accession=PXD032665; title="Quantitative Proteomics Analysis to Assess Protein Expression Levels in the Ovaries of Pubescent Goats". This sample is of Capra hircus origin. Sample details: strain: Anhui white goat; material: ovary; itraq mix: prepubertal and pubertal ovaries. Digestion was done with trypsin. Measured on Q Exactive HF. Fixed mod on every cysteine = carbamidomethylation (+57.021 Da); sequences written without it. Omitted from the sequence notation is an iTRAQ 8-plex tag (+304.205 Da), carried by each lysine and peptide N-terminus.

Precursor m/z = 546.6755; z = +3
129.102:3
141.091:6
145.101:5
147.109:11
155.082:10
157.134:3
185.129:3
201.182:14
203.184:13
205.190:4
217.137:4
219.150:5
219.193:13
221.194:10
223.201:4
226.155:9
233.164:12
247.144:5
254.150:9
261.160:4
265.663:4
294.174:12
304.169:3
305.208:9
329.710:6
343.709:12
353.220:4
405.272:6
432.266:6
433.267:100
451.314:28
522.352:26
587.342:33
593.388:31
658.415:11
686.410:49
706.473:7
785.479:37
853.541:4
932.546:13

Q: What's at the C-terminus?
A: Lysine, K.

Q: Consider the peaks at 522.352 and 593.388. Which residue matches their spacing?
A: Gap of 71.036 observed, consistent with residue mass 71.037 for alanine (A).

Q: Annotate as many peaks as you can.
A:
y1: 451.314
y2: 522.352
y3: 593.388
y4: 706.473
y5: 853.541
b1: 433.267
b3: 587.342
b4: 686.410
b5: 785.479
b6: 932.546
a1: 405.272
a4: 658.415
int PG: 155.082
int IA-CO: 157.134
int IA: 185.129
int FI-CO: 233.164
int VF: 247.144
int PGV: 254.150
int FI: 261.160
tag ion: 305.208

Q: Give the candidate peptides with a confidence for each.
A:
1. QPGVVFIAAK: very strong

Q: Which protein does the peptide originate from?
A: Cathepsin D (A0A8C2PAX4), residues 148 to 157 (not unique: other genes encoding it, 6).

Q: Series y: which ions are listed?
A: y1, y2, y3, y4 and y5.

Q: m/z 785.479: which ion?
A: m/z 785.479 represents b5, namely the first 5 residues (QPGVV), charge 1+.

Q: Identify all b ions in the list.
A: b1, b3, b4, b5 and b6.